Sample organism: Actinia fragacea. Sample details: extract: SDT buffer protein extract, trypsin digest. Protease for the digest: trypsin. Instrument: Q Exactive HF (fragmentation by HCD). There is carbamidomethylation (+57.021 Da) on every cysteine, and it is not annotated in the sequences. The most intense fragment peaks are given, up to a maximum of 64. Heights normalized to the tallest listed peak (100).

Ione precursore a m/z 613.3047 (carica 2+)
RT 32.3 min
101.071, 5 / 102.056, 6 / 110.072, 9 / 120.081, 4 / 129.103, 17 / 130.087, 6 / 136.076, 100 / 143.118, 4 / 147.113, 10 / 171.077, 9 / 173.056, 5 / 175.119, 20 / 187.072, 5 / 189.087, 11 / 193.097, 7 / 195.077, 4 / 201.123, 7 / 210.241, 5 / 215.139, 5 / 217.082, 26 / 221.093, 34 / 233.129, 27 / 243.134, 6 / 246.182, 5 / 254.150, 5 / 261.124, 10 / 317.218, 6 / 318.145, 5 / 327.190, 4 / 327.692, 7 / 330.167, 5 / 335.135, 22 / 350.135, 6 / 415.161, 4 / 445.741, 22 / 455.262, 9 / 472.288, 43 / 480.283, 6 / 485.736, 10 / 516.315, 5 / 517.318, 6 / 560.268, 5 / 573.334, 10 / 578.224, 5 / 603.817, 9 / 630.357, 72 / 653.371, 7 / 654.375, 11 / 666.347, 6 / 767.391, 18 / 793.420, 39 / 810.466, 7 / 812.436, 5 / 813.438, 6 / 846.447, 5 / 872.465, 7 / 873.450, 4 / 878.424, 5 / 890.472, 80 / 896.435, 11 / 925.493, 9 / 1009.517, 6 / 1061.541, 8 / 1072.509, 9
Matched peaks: {"147.11": "y(1) +K", "246.18": "y(2) +V", "317.22": "y(3) +A", "480.28": "y(4) +Y", "666.35": "y(6) +AD", "767.39": "y(7) +T", "896.44": "y(8) +E", "1009.52": "y(9) +L", "217.08": "b(2) +TD", "330.17": "b(3) +L", "129.10": "y(1)-H2O", "130.09": "y(1)-NH3", "878.42": "y(8)-H2O", "189.09": "a(2)", "350.14": "internal ADY", "102.06": "immonium E", "136.08": "immonium Y"}
Top candidate: TDLETADYAVK
Match probability: 99%
Not ruled out: nothing close
PTMs: none
Formula: C53H84N12O21
Theoretical neutral mass: 1224.5874 Da
Precursor mass error: +6.1 ppm
Measured neutral mass: 1224.595 Da
Stretches of unproven order: T1-D2, A6-D7